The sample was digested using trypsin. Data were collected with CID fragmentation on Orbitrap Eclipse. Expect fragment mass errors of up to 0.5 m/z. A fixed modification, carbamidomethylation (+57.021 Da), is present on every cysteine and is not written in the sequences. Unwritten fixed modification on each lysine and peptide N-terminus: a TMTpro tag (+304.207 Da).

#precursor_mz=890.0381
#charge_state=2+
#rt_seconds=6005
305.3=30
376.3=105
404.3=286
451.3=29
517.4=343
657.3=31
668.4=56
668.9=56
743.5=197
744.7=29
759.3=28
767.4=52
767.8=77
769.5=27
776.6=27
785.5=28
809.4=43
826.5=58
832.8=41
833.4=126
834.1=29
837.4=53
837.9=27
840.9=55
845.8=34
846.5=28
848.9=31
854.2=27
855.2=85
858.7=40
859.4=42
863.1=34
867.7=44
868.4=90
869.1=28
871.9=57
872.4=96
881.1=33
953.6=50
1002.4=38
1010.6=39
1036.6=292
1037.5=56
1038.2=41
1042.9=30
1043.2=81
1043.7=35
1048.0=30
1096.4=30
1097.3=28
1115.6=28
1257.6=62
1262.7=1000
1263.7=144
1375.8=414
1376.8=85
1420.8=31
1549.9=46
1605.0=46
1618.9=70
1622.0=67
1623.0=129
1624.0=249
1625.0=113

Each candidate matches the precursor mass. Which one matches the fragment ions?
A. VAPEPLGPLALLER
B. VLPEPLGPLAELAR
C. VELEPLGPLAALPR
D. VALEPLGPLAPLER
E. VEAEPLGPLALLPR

B (VLPEPLGPLAELAR). Matched b and y ion counts: 4 for A, 13 for B, 5 for C, 3 for D and 4 for E.

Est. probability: 99%
Labelled peaks: 376.3 is a1 | 404.3 is b1 | 517.4 is b2 | 743.5 is b4 | 769.5 is y7 | 809.4 is y8-NH3 | 826.5 is y8 | 881.1 is p-H2O++ | 953.6 is b6 | 1010.6 is b7 | 1036.6 is y10 | 1037.5 is y10 13C | 1262.7 is y12 | 1263.7 is y12 13C | 1375.8 is y13 | 1376.8 is y13 13C | 1420.8 is b11 | 1605.0 is b13